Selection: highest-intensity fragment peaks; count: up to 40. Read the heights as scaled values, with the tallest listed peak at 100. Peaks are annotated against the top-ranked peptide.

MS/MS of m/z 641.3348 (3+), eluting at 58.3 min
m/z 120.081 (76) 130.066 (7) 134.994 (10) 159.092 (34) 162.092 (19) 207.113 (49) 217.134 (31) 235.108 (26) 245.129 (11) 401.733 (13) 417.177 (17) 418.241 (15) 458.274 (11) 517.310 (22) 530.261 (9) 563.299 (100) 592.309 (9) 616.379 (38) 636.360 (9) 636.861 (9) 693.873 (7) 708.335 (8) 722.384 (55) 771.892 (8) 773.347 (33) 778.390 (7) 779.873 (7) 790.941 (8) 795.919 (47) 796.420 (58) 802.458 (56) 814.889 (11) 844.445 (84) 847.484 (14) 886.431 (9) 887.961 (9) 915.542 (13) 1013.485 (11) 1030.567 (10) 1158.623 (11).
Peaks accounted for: y3 at 418.241 | y4 at 517.310 | y5 at 616.379 | y6 at 802.458 | y6²⁺ at 401.733 | y7 at 915.542 | y7²⁺ at 458.274 | y8 at 1030.567 | y9 at 1158.623 | y10²⁺ at 636.360 | y11²⁺ at 693.873 | y12²⁺ at 722.384 | y13²⁺ at 795.919 | y14²⁺ at 844.445 | y14³⁺ at 563.299 | y15²⁺ at 887.961 | y15³⁺ at 592.309 | b2 at 235.108 | a2 at 207.113 | internal PF-CO at 217.134 | internal PF at 245.129 | internal PFGD at 417.177 | internal PFGDI at 530.261 | imm F at 120.081 | imm W at 159.092 | y10²⁺ M+1 at 636.861 | y13²⁺ M+1 at 796.420
Plausible peptides:
* FSPFGDIQDIWVVRDK, 99%
PTMs: none
Theoretical neutral mass: 1920.9734 Da
Intensity explained: 84%
From protein: RNA-binding protein 45 (RBM45, Q8IUH3)
Measured neutral mass: 1920.983 Da
Stretches of unproven order: R14-K16

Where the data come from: Species of origin: Homo sapiens. Peptides were produced with trypsin as the protease. The method of fragmentation was HCD.